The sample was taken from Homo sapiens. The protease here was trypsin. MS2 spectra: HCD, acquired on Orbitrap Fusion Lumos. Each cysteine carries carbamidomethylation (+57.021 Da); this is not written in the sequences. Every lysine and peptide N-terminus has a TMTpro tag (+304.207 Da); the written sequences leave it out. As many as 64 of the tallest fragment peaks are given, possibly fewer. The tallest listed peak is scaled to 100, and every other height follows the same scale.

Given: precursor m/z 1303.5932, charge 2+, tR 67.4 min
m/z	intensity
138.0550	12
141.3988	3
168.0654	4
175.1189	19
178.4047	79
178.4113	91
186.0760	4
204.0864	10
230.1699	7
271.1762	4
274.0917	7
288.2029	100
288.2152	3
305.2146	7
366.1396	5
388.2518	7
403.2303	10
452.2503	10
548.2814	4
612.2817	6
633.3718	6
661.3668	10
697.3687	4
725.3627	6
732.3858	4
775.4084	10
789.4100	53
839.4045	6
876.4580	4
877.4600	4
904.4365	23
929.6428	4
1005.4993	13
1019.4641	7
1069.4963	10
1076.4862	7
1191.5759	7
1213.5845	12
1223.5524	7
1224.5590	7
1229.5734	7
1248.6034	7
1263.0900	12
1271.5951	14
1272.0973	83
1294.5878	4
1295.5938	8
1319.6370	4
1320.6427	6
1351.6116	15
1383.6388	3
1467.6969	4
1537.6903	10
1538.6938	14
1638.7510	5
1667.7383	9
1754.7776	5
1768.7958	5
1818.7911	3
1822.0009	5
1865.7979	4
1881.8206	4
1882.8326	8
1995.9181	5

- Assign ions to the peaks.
  175.1189  y(1) +R
288.2029  y(2) +I
403.2303  y(3) +D
732.3858  y(6) +SLE
789.4100  y(7) +G
904.4365  y(8) +D
1019.4641  y(9) +D
1076.4862  y(10) +G
1223.5524  y(11) +F
1294.5878  y(12) +A
1351.6116  y(13) +G
1537.6903  y(14) +W
1881.8206  y(17) +NTE
452.2503  b(1) +M(+15.99)
612.2817  b(2) +C
725.3627  b(3) +I
839.4045  b(4) +N
1069.4963  b(6) +TE
1383.6388  b(9) +WGA
271.1762  y(2)-NH3
548.2814  b(2)-CH4SO
661.3668  b(3)-CH4SO
775.4084  b(4)-CH4SO
876.4580  b(5)-CH4SO
1005.4993  b(6)-CH4SO
1191.5759  b(7)-CH4SO
1248.6034  b(8)-CH4SO
1319.6370  b(9)-CH4SO
1638.7510  b(12)-CH4SO
697.3687  a(3)
1271.5951  parent-CH4SO^2
305.2146  tag ion
1224.5590  y(11) iso1
1320.6427  b(9)-CH4SO iso1
1538.6938  y(14) iso1
1882.8326  y(17) iso1

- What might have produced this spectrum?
  M(+15.99)CINTEWGAFGDDGSLEDIR
Posterior probability: 99%
Not ruled out: none close

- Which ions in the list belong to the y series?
  y1, y2, y3, y6, y7, y8, y9, y10, y11, y12, y13, y14 and y17.

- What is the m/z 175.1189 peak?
  Peak m/z 175.1189 -> y(1): the last residue (R), charge 1+.